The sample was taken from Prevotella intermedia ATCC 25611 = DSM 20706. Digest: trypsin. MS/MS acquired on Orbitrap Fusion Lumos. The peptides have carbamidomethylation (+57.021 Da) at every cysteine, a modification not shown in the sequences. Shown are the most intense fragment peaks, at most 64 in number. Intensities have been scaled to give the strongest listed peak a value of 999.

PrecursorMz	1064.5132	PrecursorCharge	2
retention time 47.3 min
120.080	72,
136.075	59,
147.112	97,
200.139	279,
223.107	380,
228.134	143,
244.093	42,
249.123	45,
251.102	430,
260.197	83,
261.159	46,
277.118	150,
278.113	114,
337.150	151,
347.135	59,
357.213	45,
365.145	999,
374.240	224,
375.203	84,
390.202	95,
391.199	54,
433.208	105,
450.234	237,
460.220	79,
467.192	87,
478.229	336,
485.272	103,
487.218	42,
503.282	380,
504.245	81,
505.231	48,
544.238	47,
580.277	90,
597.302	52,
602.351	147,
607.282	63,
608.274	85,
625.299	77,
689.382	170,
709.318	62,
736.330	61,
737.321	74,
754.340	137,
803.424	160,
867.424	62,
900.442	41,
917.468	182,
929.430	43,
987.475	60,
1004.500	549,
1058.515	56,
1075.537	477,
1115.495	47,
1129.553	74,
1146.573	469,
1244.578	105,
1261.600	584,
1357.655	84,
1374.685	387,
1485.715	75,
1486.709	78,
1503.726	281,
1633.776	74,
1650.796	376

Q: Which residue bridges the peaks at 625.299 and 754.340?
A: Subtraction gives 129.041, which matches the residue mass of glutamate (E) (129.043).

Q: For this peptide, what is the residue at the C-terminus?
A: Residue: lysine (K).

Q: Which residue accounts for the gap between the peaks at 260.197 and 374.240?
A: That is a gap of 114.043, so it matches asparagine (N) (residue mass 114.043).

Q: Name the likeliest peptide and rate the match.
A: SYNIFELDAASNNSVENIK
Match confidence: secure, 99%
Close rivals: nothing close

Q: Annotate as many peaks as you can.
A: immonium F = 120.080, immonium Y = 136.075, y1 = 147.112, NI-CO internal = 200.139, a2 = 223.107, NI internal = 228.134, EN internal = 244.093, FE-CO internal = 249.123, b2 = 251.102, y2 = 260.197, IF internal = 261.159, FE internal = 277.118, YN internal = 278.113, a3 = 337.150, b3-H2O = 347.135, y3-NH3 = 357.213, b3 = 365.145, y3 = 374.240, NIF internal = 375.203, IFE internal = 390.202, YNI internal = 391.199, a4 = 450.234, b4-H2O = 460.220, b4 = 478.229, y4-H2O = 485.272, y4 = 503.282, NIFE internal = 504.245, FELD internal = 505.231, a5 = 597.302, y5 = 602.351, b5-H2O = 607.282, b5-NH3 = 608.274, b5 = 625.299, y6 = 689.382, b6-H2O = 736.330, b6 = 754.340, y7 = 803.424, b7 = 867.424, y8-NH3 = 900.442, y8 = 917.468, y9-NH3 = 987.475, y9 = 1004.500, y10-NH3 = 1058.515, y10 = 1075.537, y11-NH3 = 1129.553, y11 = 1146.573, y12-NH3 = 1244.578, y12 = 1261.600, y13-NH3 = 1357.655, y13 = 1374.685, y14-H2O = 1485.715, y14-NH3 = 1486.709, y14 = 1503.726, y15-NH3 = 1633.776, y15 = 1650.796

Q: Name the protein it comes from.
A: DNA polymerase III subunit gamma/tau (dnaX, A0A2M8TRD9), residues 89 to 107.